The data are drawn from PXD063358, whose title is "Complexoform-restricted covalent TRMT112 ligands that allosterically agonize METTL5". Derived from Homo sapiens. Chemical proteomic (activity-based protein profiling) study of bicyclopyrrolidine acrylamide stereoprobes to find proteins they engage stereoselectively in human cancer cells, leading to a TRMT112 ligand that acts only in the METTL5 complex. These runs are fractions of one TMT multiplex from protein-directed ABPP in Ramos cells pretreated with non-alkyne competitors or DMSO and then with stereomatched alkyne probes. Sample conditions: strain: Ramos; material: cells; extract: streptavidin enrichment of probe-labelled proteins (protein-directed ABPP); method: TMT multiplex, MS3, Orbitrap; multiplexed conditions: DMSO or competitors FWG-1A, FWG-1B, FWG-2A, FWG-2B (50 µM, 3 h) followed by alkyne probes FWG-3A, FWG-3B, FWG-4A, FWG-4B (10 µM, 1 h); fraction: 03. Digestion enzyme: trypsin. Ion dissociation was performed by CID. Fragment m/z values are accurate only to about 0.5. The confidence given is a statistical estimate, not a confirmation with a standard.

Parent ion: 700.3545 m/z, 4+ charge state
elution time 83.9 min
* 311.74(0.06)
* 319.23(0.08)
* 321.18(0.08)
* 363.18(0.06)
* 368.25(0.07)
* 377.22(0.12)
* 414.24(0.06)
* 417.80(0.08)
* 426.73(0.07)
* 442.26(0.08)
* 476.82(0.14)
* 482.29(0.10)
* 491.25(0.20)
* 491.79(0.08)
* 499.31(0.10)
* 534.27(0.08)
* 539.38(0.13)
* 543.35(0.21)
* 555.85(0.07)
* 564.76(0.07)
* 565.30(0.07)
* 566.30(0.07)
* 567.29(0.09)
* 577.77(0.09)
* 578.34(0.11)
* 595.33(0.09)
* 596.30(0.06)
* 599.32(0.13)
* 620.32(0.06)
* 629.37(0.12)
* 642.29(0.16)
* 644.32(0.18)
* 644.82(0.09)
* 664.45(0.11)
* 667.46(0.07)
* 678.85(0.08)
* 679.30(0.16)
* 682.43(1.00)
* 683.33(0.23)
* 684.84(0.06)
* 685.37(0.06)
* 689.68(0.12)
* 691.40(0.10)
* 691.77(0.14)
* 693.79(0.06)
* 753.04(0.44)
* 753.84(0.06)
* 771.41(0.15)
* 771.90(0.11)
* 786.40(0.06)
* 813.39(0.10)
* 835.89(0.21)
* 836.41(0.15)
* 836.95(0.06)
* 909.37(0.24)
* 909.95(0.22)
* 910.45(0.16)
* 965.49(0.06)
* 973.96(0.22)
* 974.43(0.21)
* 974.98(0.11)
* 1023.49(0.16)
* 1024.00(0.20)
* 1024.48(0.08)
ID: [+304.2071]-HTPLVEFEEEESDK[+304.2071]RESE, probability 99%
Mods: a TMTpro tag on the N-terminus and a TMTpro tag on K14
Elemental formula: C108[13C]14H190N26[15N]4O44
Precursor mass error: -0.5 ppm
Matched intensity: 33%
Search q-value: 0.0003
Organism: Homo sapiens
Measured neutral mass: 2797.389 Da
Assignments:
753.04	y16+++
909.37	y12++
973.96	y13++
543.35	b2+
835.89	y11++
491.25	b6++
1023.49	y14++
642.29	y8++
771.41	y10++
476.82	y5++
629.37	b8++
377.22	b4++
577.77	y7++
534.27	y6++
442.26	b1+
426.73	b5++
414.24	a1+
693.79	b9++